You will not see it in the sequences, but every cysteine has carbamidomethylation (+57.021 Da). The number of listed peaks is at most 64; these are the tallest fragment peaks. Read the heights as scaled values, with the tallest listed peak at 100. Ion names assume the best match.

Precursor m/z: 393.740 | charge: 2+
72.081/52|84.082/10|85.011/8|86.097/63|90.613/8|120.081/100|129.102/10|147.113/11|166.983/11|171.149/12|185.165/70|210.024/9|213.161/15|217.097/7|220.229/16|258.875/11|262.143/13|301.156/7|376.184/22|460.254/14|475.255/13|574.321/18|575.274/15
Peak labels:
147.11: y1 +K
262.14: y2 +D
376.18: y3 +N
475.26: y4 +V
574.32: y5 +V
213.16: b2 +VI
129.10: y1-H2O
185.17: a2
72.08: imm(V)
84.08: imm(K-NH3)
86.10: imm(L/I)
Call: VIVVNDK (firm)
Modifications: none
Intensity explained: 58%
Protein: Competence-induced protein Ccs4 (SP_0201, A0A0H2UN61)

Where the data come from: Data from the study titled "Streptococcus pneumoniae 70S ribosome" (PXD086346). The sample originates from Streptococcus pneumoniae TIGR4. Recorded for this sample: strain: TIGR4; material: purified 70S ribosome; extract: in-gel trypsin digest, three gel slices. Proteins were subjected to digestion with trypsin. Instrument = Q Exactive HF.